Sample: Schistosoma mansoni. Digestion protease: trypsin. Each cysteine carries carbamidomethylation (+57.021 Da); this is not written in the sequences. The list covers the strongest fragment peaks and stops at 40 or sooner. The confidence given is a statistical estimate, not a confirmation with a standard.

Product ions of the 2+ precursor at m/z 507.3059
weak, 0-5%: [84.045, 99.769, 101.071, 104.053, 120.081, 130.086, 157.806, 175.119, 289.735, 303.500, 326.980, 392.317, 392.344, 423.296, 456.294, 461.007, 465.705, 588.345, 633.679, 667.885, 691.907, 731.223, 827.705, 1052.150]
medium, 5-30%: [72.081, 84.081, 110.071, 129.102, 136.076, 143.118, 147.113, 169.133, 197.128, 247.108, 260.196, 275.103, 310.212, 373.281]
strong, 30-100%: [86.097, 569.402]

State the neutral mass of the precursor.
1012.597 Da, obtained as 2 × (m/z − 1.00728).

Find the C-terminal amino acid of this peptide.
That is lysine (K).

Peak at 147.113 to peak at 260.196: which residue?
The separation is 113.083, consistent with leucine or isoleucine (L/I) at residue mass 113.084.

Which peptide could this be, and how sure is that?
[Gln->pyro-Glu]-QYGLPVILK - firm, 99%

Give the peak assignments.
  86.097 immonium L/I
  569.402 y5
  310.212 int. LPV
  197.128 int. PV
  129.102 y1-H2O
  84.081 immonium K-NH3
  72.081 immonium V
  169.133 int. PV-CO
  275.103 b2
  373.281 y3
  136.076 immonium Y
  260.196 y2
  147.113 y1
  247.108 a2
  84.045 a1
  130.086 y1-NH3
  423.296 int. LPVI
  101.071 immonium Q